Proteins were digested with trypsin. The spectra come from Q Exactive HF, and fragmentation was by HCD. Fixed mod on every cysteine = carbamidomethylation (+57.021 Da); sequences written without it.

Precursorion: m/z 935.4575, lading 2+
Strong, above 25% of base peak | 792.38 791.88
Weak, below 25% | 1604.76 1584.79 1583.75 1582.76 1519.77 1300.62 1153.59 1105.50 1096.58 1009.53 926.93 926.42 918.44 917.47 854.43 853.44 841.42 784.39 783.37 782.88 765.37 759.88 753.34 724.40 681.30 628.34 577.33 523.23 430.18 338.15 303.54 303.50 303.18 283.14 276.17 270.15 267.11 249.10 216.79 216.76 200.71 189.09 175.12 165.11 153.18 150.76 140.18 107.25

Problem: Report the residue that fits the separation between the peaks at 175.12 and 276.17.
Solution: It works out to 101.05, which fits threonine (T) (residue mass 101.05).

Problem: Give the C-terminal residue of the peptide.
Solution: R = arginine.

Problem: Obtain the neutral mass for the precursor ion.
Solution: It is 1868.900 Da, since (m/z − 1.00728) × 2 gives that value.

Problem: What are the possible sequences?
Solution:
1) STVPGQM(ox)GSGVEFTSITR (prob. 99%)

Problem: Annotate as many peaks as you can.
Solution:
175.12 y(1)
276.17 y(2)
577.33 y(5)
724.40 y(6)
853.44 y(7)
1009.53 y(9)
1096.58 y(10)
1153.59 y(11)
1300.62 y(12)
1582.76 y(15)
791.88 y(15)²⁺
841.42 y(16)²⁺
189.09 b(2)
759.88 y(15)-CH4SO²⁺
782.88 y(15)-H2O²⁺
783.37 y(15)-NH3²⁺
270.15 b(3)-H2O
926.93 prec-NH3²⁺
283.14 int(PGQ)
430.18 int(PGQM(ox))
792.38 y(15)²⁺ isotope